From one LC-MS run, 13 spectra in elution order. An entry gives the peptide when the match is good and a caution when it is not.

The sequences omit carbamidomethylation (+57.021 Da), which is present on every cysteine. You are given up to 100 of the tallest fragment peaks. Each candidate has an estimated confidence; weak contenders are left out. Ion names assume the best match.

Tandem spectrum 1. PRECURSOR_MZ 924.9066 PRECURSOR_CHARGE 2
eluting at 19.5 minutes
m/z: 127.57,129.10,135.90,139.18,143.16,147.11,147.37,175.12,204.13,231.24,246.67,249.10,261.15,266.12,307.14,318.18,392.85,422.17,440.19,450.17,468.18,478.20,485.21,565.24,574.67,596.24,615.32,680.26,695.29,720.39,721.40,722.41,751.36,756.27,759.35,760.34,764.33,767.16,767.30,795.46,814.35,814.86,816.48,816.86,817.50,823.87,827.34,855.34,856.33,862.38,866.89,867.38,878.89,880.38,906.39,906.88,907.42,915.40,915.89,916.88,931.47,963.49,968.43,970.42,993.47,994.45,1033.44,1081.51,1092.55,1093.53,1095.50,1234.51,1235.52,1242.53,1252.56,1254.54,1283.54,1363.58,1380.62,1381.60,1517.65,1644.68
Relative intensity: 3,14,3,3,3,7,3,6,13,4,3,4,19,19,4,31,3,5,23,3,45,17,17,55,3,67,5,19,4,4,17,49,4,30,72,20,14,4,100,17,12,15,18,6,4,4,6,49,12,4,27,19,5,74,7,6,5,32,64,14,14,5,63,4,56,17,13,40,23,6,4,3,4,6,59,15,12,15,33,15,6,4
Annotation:
147.11  y1 +K
204.13  y2 +G
261.15  y3 +G
318.18  y4 +G
478.20  y5 +C
565.24  y6 +S
680.26  y7 +D
767.30  y8 +S
880.38  y9 +I
993.47  y10 +I
1092.55  y11 +V
1252.56  y12 +C
1380.62  y13 +Q
759.35  y14^2+ +H
866.89  y16^2+ +SQ
468.18  b4
596.24  b5 +Q
756.27  b6 +C
855.34  b7 +V
968.43  b8 +I
1081.51  b9 +I
1644.68  b15
129.10  y1-H2O
862.38  y9-H2O
1235.52  y12-NH3
1363.58  y13-NH3
814.86  y15-NH3^2+
450.17  b4-H2O
440.19  a4
915.40  p-H2O^2+
915.89  p-NH3^2+
266.12  internal QH
First choice: DSQHQCVIISDSCGGGK via the M+1 peak
ID confidence: 99%
Not ruled out: none close
Share of listed intensity explained: 71%

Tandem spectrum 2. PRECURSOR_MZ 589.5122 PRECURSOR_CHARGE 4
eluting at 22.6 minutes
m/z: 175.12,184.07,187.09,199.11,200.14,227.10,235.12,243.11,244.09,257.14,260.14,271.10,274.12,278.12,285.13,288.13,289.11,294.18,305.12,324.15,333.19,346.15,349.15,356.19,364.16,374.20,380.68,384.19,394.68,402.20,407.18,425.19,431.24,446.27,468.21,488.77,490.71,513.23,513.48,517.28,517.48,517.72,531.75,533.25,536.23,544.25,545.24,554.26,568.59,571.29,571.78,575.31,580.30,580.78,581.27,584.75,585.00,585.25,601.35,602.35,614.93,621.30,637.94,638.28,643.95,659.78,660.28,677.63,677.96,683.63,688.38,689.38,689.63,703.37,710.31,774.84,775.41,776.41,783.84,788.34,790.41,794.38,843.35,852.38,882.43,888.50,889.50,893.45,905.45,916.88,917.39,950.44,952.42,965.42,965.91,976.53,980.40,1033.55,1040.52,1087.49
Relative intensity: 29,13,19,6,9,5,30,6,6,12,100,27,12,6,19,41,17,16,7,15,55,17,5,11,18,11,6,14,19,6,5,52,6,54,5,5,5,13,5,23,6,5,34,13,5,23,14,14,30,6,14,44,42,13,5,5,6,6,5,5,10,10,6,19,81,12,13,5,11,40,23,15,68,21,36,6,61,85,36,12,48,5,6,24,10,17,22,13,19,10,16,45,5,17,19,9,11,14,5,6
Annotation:
175.12  y1 +R
333.19  y3 +GT
446.27  y4 +L
575.31  y5 +E
703.37  y6 +Q
790.41  y7 +S
950.44  y8 +C
1087.49  y9 +H
544.25  y9^2+
659.78  y11^2+ +CA
710.31  y12^2+ +T
783.84  y13^2+ +F
852.38  y14^2+ +H
568.59  y14^3+
916.88  y15^2+ +E
965.42  y16^2+ +P
643.95  y16^3+
689.63  y17^3+ +H
517.48  y17^4+
288.13  b2 +TW
425.19  b3 +H
788.34  b6 +PEH
394.68  b6^2+
468.21  b7^2+ +F
346.15  b8^3+ +T
774.84  y13-H2O^2+
407.18  b3-H2O
917.39  b7-H2O
260.14  a2
584.75  p-H2O^4+
585.00  p-NH3^4+
199.11  internal PE-CO
227.10  internal PE
235.12  internal HP
257.14  internal HF-CO
285.13  internal HF
324.15  internal WH
364.16  internal HPE
517.72  y17^4+ iso1
585.25  p-NH3^4+ iso1
660.28  y11^2+ iso1
First choice: TWHPEHFTCAHCSQELGTR via the M+1 peak
ID confidence: 99%
Not ruled out: none close
Share of listed intensity explained: 55%

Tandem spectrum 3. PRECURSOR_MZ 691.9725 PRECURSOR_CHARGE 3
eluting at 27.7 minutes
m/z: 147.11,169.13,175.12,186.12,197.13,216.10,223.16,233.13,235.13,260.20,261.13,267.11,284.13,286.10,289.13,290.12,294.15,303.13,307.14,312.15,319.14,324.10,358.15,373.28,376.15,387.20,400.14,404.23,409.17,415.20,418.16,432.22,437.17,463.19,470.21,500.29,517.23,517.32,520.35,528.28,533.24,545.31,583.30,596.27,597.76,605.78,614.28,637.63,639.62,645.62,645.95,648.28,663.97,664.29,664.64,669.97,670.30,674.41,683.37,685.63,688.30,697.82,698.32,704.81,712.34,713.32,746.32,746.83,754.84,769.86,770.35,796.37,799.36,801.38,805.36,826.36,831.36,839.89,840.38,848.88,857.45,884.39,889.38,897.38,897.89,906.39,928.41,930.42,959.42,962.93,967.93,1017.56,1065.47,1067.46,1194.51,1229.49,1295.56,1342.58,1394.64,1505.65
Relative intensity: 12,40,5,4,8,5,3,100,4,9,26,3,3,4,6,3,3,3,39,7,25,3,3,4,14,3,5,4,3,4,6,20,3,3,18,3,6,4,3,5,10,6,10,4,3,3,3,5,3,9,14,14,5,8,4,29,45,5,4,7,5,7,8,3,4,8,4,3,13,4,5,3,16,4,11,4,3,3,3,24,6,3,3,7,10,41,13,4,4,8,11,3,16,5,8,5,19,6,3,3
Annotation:
147.11  y1 +K
307.14  y2 +C
470.21  y3 +Y
583.30  y4 +L
712.34  y5 +E
799.36  y6 +S
928.41  y7 +E
1065.47  y8 +H
533.24  y8^2+
1194.51  y9 +E
597.76  y9^2+
1295.56  y10 +T
648.28  y10^2+
697.82  y11^2+ +V
754.84  y12^2+ +N
805.36  y13^2+ +T
848.88  y14^2+ +S
906.39  y15^2+ +D
962.93  y16^2+ +L
261.13  b2 +M(ox)L
376.15  b3 +D
463.19  b4 +S
289.13  y2-H2O
290.12  y2-NH3
746.32  y12-NH3^2+
897.38  y15-H2O^2+
897.89  y15-NH3^2+
197.13  b2-CH4SO
312.15  b3-CH4SO
614.28  b6-CH4SO
233.13  a2
669.97  p-CH4SO^3+
685.63  p-NH3^3+
216.10  internal TN
267.11  internal EH
303.13  internal STN
324.10  internal YC
418.16  internal DSTN
670.30  p-CH4SO^3+ iso1
698.32  y11^2+ iso1
First choice: M(ox)LDSTNVTEHESELYCK via the M+2 peak
ID confidence: 99%
Not ruled out: none close
Share of listed intensity explained: 63%

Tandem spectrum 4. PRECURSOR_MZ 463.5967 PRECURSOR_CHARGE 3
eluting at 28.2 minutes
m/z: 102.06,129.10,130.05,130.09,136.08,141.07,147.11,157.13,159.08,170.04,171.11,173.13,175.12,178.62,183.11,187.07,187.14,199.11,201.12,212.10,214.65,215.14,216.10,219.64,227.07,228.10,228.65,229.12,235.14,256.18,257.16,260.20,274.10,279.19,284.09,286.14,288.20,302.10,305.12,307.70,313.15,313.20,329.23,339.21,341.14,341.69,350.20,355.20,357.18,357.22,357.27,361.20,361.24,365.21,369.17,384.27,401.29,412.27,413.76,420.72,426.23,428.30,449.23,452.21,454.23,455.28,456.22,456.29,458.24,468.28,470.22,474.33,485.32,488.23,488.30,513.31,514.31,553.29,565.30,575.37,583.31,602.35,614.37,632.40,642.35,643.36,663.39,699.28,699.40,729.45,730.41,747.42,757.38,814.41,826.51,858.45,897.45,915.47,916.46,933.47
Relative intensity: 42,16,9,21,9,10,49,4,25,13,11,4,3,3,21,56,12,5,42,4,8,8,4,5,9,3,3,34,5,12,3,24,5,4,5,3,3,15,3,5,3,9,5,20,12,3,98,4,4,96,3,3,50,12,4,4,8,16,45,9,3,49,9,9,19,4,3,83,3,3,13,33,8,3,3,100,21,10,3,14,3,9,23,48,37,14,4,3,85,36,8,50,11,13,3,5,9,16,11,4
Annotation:
147.11  y1 +K
260.20  y2 +I
361.24  y3 +T
474.33  y4 +I
575.37  y5 +T
632.40  y6 +G
747.42  y7 +D
256.18  b2 +RV
357.22  b3 +T
456.29  b4 +V
228.65  b4^2+
513.31  b5 +G
257.16  b5^2+
757.38  b7 +ED
814.41  b8 +G
565.30  b11^2+ +TIT
129.10  y1-H2O
130.09  y1-NH3
279.19  y5-H2O^2+
307.70  y6-H2O^2+
365.21  y7-H2O^2+
858.45  y8-H2O
916.46  y9-NH3
339.21  b3-H2O
219.64  b4-H2O^2+
897.45  b9-H2O
329.23  a3
428.30  a4
485.32  a5
141.07  internal GT-H2O
159.08  internal GT
173.13  internal VT-CO
183.11  internal VT-H2O
187.07  internal GE
187.14  internal TI-CO
201.12  internal VT
215.14  internal TI
274.10  internal DGT
284.09  internal GED-H2O
286.14  internal VGE
302.10  internal GED
102.06  immonium E
First choice: RVTVGEDGTITIK
ID confidence: 75%
Not ruled out: another sequence or form (25%)

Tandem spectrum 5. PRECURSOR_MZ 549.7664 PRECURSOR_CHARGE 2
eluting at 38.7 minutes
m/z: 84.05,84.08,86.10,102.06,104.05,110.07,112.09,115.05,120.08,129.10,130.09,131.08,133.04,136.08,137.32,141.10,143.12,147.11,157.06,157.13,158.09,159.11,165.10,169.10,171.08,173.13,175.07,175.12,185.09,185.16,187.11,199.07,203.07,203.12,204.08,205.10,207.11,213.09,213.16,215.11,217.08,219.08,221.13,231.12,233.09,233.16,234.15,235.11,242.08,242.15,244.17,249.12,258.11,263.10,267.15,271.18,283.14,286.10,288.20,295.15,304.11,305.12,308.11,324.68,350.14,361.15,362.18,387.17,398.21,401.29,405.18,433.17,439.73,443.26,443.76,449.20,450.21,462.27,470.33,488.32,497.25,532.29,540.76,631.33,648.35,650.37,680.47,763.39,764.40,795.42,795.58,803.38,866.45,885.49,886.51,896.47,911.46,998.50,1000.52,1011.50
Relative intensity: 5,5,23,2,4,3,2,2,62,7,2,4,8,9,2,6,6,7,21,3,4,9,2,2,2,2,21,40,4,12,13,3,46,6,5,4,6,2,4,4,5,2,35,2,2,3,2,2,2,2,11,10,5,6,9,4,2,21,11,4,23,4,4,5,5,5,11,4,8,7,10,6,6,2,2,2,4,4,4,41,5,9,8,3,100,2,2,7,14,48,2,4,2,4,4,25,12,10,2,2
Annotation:
175.12  y1 +R
288.20  y2 +I
401.29  y3 +L
488.32  y4 +S
648.35  y5 +C
324.68  y5^2+
795.42  y6 +F
398.21  y6^2+
896.47  y7 +T
1011.50  y8 +D
203.07  b2 +SD
304.11  b3 +T
158.09  y1-NH3
271.18  y2-NH3
631.33  y5-NH3
439.73  y7-H2O^2+
497.25  y8-H2O^2+
286.10  b3-H2O
433.17  b4-H2O
175.07  a2
540.76  p-H2O^2+
199.07  internal DT-H2O
217.08  internal DT
221.13  internal TF-CO
249.12  internal TF
308.11  internal FC
361.15  internal CSL
86.10  immonium L/I
112.09  immonium R-NH3
120.08  immonium F
133.04  immonium C(cam)
First choice: SDTFCSLIR
ID confidence: 99%
Not ruled out: none close
Error: +0.6 ppm; Share of listed intensity explained: 63%; Cleavage: one end was not made by the enzyme

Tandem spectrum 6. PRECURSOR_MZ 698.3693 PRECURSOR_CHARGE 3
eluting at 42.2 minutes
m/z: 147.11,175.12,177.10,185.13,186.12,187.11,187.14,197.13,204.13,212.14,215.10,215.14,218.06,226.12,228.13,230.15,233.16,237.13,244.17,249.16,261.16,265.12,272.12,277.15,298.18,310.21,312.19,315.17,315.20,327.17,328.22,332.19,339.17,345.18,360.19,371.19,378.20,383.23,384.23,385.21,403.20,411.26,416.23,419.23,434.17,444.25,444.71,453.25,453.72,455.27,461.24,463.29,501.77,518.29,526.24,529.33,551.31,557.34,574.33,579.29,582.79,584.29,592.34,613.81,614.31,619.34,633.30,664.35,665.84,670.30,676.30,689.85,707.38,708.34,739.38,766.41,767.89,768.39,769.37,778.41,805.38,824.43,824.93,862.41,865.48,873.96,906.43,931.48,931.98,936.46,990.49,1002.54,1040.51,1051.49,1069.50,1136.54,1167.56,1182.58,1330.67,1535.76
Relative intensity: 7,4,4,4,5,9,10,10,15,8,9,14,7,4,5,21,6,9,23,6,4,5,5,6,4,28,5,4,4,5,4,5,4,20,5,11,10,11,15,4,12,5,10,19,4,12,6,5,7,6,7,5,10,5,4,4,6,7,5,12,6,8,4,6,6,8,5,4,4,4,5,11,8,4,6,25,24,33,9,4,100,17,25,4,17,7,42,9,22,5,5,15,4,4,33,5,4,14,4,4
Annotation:
147.11  y1 +K
204.13  y2 +G
332.19  y3 +Q
419.23  y4 +S
518.29  y5 +V
619.34  y6 +T
766.41  y7 +F
865.48  y8 +V
1002.54  y9 +H
501.77  y9^2+
551.31  y10^2+ +V
1330.67  y12 +ND
665.84  y12^2+
739.38  y13^2+ +F
767.89  y14^2+ +G
824.43  y15^2+ +I
873.96  y16^2+ +V
931.48  y17^2+ +D
230.15  b2 +TK
345.18  b3 +D
444.25  b4 +V
557.34  b5 +I
990.49  b9
613.81  b11^2+ +VH
186.12  y2-H2O
187.11  y2-NH3
315.17  y3-NH3
212.14  b2-H2O
327.17  b3-H2O
778.41  b14-H2O^2+
529.33  a5
385.21  internal DVIG
434.17  internal GFND
614.31  b11^2+ iso1
768.39  y14^2+ iso1
824.93  y15^2+ iso1
931.98  y17^2+ iso1
First choice: TKDVIGFNDVHVFTVSQGK via the M+2 peak
ID confidence: 99%
Not ruled out: none close
Share of listed intensity explained: 40%

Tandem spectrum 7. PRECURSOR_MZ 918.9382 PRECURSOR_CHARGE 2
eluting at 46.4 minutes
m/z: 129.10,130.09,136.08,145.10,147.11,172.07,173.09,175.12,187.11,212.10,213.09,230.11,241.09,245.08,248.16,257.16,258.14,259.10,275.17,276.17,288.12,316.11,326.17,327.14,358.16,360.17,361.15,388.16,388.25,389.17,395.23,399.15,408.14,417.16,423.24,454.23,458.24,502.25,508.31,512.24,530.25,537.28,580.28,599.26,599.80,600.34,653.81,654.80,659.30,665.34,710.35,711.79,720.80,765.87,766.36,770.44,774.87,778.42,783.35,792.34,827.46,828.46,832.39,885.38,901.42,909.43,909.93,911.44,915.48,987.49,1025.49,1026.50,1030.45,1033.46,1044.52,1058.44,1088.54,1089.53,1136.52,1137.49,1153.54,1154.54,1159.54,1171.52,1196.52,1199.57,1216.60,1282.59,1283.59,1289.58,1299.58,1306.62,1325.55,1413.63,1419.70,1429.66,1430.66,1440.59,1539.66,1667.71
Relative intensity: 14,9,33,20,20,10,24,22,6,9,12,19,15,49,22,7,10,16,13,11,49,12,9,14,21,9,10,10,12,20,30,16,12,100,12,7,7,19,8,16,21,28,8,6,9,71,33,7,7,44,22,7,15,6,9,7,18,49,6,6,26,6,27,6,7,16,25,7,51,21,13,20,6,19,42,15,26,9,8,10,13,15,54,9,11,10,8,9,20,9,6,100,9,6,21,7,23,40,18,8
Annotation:
175.12  y1 +R
276.17  y2 +T
423.24  y3 +F
537.28  y4 +N
665.34  y5 +Q
778.42  y6 +L
915.48  y7 +H
458.24  y7^2+
1044.52  y8 +E
1159.54  y9 +D
580.28  y9^2+
1306.62  y10 +F
653.81  y10^2+
1419.70  y11 +I
710.35  y11^2+
774.87  y12^2+ +E
832.39  y13^2+ +D
173.09  b2 +TA
288.12  b3 +D
417.16  b4 +E
530.25  b5 +I
792.34  b7 +FD
1058.44  b9 +EH
1171.52  b10 +L
1299.58  b11 +Q
1413.63  b12 +N
1289.58  y10-NH3
765.87  y12-H2O^2+
766.36  y12-NH3^2+
399.15  b4-H2O
512.24  b5-H2O
659.30  b6-H2O
145.10  a2
389.17  a4
502.25  a5
1030.45  a9
909.43  p-H2O^2+
909.93  p-NH3^2+
245.08  internal DE
316.11  internal ADE
358.16  internal DEI
First choice: TADEIFDEHLQNFTR via the M+1 peak
ID confidence: 99%
Not ruled out: none close
Share of listed intensity explained: 55%

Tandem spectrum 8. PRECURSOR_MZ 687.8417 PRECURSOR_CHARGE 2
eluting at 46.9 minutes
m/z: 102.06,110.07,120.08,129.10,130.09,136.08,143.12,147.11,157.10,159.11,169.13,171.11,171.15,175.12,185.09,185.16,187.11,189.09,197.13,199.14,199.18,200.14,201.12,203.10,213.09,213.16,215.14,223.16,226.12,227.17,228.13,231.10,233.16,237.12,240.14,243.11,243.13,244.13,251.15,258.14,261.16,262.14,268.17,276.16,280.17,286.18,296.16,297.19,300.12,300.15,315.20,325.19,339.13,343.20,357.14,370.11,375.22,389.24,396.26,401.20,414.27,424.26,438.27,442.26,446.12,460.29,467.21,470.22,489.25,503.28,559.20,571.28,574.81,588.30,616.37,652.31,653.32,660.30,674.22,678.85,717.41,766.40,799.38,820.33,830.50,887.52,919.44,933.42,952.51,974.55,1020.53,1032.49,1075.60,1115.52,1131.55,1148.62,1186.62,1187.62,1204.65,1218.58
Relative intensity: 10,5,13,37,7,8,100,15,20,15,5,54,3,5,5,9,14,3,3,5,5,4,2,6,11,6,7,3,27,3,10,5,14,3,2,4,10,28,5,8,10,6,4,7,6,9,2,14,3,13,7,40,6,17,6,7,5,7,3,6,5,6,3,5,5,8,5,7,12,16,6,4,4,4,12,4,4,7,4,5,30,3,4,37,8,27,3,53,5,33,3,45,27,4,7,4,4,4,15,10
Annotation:
147.11  y1 +K
262.14  y2 +D
375.22  y3 +L
660.30  y6 +N(-nh3)GM
820.33  y7 +C
933.42  y8 +I
467.21  y8^2+
1032.49  y9 +V
1131.55  y10 +V
1218.58  y11 +S
157.10  b2 +GV
244.13  b3 +S
343.20  b4 +V
442.26  b5 +V
130.09  y1-NH3
226.12  b3-H2O
325.19  b4-H2O
129.10  a2
315.20  a4
414.27  a5
268.17  internal VSV-H2O
286.18  internal VSV
446.12  internal CN(-nh3)GM
First choice: GVSVVICN(-nh3)GMLDK
ID confidence: 70%
Not ruled out: another sequence or form (30%)

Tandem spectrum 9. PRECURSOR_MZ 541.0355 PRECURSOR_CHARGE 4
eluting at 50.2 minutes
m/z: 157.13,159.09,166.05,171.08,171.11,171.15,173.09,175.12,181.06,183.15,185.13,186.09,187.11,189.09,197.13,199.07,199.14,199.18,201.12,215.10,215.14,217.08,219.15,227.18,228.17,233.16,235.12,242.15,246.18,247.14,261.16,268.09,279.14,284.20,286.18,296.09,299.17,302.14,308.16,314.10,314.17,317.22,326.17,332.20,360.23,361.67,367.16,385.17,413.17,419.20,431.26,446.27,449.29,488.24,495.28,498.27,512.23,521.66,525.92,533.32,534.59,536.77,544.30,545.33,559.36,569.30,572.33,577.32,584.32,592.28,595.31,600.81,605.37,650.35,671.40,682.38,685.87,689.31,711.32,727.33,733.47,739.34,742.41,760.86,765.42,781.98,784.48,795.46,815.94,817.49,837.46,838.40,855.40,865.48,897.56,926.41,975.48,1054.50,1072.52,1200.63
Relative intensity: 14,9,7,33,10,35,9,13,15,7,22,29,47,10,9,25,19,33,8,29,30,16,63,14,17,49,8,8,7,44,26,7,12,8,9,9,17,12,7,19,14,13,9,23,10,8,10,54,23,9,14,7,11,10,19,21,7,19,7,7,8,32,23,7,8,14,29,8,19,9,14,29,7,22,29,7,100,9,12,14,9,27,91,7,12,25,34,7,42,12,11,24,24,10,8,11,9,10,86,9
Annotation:
246.18  y2 +VK
317.22  y3 +A
592.28  y5 +CD
739.34  y6 +F
975.48  y8 +HV
488.24  y8^2+
1072.52  y9 +P
536.77  y9^2+
1200.63  y10 +K
600.81  y10^2+
650.35  y11^2+ +V
685.87  y12^2+ +A
742.41  y13^2+ +L
495.28  y13^3+
815.94  y14^2+ +F
544.30  y14^3+
865.48  y15^2+ +V
577.32  y15^3+
217.08  b2 +ES
228.17  y2-H2O
1054.50  y9-H2O
199.07  b2-H2O
314.10  b3-H2O
413.17  b4-H2O
512.23  b5-H2O
189.09  a2
284.20  internal LAV
302.14  internal SDV
314.17  internal DVV
332.20  internal FLA
360.23  internal VFL
431.26  internal VFLA
First choice: ESDVVFLAVKPHVFCDAVK via the M+1 peak
ID confidence: 99%
Not ruled out: none close
Share of listed intensity explained: 39%

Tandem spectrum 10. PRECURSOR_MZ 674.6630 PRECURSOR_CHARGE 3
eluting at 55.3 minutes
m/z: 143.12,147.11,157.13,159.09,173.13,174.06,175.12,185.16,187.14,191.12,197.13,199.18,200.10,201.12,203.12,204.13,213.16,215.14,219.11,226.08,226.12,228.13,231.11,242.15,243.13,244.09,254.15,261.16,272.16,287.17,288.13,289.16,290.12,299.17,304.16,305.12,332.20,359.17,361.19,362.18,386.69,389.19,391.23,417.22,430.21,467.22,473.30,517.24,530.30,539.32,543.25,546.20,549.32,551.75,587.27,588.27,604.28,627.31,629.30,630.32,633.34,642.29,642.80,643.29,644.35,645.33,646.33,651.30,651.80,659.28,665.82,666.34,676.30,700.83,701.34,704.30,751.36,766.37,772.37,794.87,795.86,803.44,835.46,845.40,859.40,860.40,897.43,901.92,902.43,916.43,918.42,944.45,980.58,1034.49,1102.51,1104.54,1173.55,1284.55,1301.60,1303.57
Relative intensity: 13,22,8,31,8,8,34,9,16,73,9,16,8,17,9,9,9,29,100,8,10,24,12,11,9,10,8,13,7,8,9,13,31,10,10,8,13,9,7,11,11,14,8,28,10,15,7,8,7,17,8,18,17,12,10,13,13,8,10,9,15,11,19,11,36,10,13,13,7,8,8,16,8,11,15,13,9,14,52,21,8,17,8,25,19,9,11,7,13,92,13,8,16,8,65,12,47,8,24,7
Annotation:
175.12  y1 +R
304.16  y2 +E
467.22  y3 +Y
604.28  y4 +H
772.37  y6 +PA
386.69  y6^2+
859.40  y7 +S
430.21  y7^2+
916.43  y8 +G
1102.51  y9 +W
551.75  y9^2+
1173.55  y10 +A
1301.60  y11 +Q
651.30  y11^2+
794.87  y14^2+ +GMV
845.40  y15^2+ +T
219.11  b2 +FA
332.20  b3 +I
543.25  y9-NH3^2+
642.80  y11-NH3^2+
902.43  b9-NH3
191.12  a2
187.14  internal IT-CO
197.13  internal IT-H2O
200.10  internal QA
203.12  internal MV-CO
215.14  internal IT
228.13  internal VQ
231.11  internal MV
272.16  internal ITG
290.12  internal TGM
389.19  internal TGMV
159.09  immonium W
First choice: FAITGMVQAWGSPAHYER via the M+1 peak
ID confidence: 99%
Not ruled out: none close
Share of listed intensity explained: 54%

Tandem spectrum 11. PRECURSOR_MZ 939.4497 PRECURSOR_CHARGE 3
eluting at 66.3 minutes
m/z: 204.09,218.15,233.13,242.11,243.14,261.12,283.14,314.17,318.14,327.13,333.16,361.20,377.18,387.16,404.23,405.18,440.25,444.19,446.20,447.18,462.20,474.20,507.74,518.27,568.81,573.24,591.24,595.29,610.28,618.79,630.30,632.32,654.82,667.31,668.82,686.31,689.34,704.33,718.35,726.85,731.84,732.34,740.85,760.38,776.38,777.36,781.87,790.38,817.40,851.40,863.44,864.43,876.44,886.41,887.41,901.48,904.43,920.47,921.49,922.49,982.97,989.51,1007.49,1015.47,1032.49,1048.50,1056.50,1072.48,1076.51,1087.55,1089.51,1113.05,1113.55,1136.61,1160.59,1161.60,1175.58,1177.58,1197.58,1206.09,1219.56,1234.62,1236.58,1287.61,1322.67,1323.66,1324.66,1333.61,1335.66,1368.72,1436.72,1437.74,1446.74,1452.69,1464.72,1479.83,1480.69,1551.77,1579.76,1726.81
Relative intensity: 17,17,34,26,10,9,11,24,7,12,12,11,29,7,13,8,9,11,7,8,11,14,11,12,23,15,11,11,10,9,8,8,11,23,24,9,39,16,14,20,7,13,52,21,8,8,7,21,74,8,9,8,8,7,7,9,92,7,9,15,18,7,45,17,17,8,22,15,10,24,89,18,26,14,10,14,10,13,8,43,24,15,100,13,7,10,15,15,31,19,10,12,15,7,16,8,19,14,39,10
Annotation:
218.15  y2 +AK
404.23  y3 +W
518.27  y4 +N
632.32  y5 +N
689.34  y6 +G
760.38  y7 +A
817.40  y8 +G
904.43  y9 +S
1032.49  y10 +Q
1089.51  y11 +G
1236.58  y12 +F
618.79  y12^2+
1335.66  y13 +V
982.97  y18^2+
1056.50  y19^2+ +F
1113.05  y20^2+ +L
1177.58  y21^2+ +E
1206.09  y22^2+ +G
1287.61  y23^2+ +Y
242.11  b3 +SGP
405.18  b4 +Y
462.20  b5 +G
591.24  b6 +E
704.33  b7 +L
851.40  b8 +F
1007.49  b9 +R
1219.56  b11 +PD
1333.61  b12 +N
667.31  b12^2+
1480.69  b13 +F
740.85  b13^2+
1579.76  b14 +V
790.38  b14^2+
1726.81  b15 +F
886.41  y9-H2O
887.41  y9-NH3
1015.47  y10-NH3
507.74  y10-H2O^2+
1072.48  y11-NH3
1464.72  y14-H2O
1197.58  y22-NH3^2+
387.16  b4-H2O
444.19  b5-H2O
573.24  b6-H2O
686.31  b7-H2O
731.84  b13-H2O^2+
732.34  b13-NH3^2+
781.87  b14-NH3^2+
377.18  a4
1452.69  a13
1551.77  a14
233.13  internal PY-CO
243.14  internal EL
261.12  internal PY
318.14  internal GPY
327.13  internal PDN
333.16  internal FGQ
474.20  internal PDNF
1113.55  y20^2+ iso1
First choice: SGPYGELFRPDNFVFGQSGAGNNWAK via the M+1 peak
ID confidence: 99%
Not ruled out: none close
Share of listed intensity explained: 72%

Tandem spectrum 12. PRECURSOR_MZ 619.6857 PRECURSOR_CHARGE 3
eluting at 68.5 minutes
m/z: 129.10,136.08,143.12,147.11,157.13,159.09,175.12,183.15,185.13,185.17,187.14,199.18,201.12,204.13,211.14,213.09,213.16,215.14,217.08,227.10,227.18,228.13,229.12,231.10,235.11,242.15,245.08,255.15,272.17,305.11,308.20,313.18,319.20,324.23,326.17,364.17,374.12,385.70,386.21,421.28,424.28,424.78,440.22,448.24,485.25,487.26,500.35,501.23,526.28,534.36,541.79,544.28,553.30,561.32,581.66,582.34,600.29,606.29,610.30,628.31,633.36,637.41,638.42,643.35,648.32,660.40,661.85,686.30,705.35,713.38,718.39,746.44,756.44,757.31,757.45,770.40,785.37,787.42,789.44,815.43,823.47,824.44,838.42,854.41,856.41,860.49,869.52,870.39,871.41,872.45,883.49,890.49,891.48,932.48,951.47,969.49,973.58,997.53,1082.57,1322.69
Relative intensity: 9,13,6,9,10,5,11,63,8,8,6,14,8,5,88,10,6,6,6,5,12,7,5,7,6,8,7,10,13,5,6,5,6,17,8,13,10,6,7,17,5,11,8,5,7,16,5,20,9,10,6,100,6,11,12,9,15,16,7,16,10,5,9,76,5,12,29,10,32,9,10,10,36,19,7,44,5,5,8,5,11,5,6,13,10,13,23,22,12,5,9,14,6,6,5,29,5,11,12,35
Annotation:
147.11  y1 +K
204.13  y2 +G
364.17  y3 +C
501.23  y4 +H
600.29  y5 +V
713.38  y6 +L
770.40  y7 +G
385.70  y7^2+
883.49  y8 +I
997.53  y9 +N
1322.69  y12 +PDI
661.85  y12^2+
718.39  y13^2+ +I
823.47  y15^2+ +PL
581.66  y16^3+ +P
211.14  b2 +LP
308.20  b3 +P
421.28  b4 +L
534.36  b5 +I
746.44  b7 +PD
973.58  b9 +IN
129.10  y1-H2O
183.15  a2
324.23  internal PLI
326.17  internal IPD
440.22  internal PDIN
553.30  internal PDINI
633.36  internal PPLIPD
First choice: LPPLIPDINIGLVHCGK via the M+1 peak
ID confidence: 99%
Not ruled out: none close
Share of listed intensity explained: 37%

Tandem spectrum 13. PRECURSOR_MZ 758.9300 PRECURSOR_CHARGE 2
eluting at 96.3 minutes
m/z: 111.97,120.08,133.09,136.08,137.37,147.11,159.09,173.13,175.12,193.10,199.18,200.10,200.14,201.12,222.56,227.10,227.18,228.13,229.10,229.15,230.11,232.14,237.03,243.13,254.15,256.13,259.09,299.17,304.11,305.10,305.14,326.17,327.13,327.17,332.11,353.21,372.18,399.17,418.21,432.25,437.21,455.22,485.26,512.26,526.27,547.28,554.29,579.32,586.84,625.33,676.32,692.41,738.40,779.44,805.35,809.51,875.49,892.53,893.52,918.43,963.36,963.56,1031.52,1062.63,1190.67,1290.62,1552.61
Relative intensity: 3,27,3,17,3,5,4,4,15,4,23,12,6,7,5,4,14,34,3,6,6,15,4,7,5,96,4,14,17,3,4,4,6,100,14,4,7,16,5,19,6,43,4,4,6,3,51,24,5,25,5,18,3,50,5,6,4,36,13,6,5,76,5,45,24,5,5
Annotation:
175.12  y1 +R
232.14  y2 +G
432.25  y4 +SL
579.32  y5 +F
692.41  y6 +L
779.44  y7 +S
892.53  y8 +I
963.56  y9 +A
1062.63  y10 +V
256.13  b2 +(fo)-NI
327.17  b3 +A
455.22  b4 +Q
554.29  b5 +V
625.33  b6 +A
875.49  y8-NH3
586.84  y11-H2O^2+
437.21  b4-H2O
228.13  a2
299.17  a3
173.13  internal IS-CO
200.10  internal AQ
201.12  internal IS
120.08  immonium F
First choice: (fo)-NIAQVAISLFSLGR
ID confidence: 90%
Not ruled out: none close
Error: +3.0 ppm; Share of listed intensity explained: 71%

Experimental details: Taxonomy: Psylliodes chrysocephalus. Conditions of this sample: material: whole body, adult females (pool of 4). For digestion, trypsin was used. Instrument: Q Exactive; fragmentation: HCD.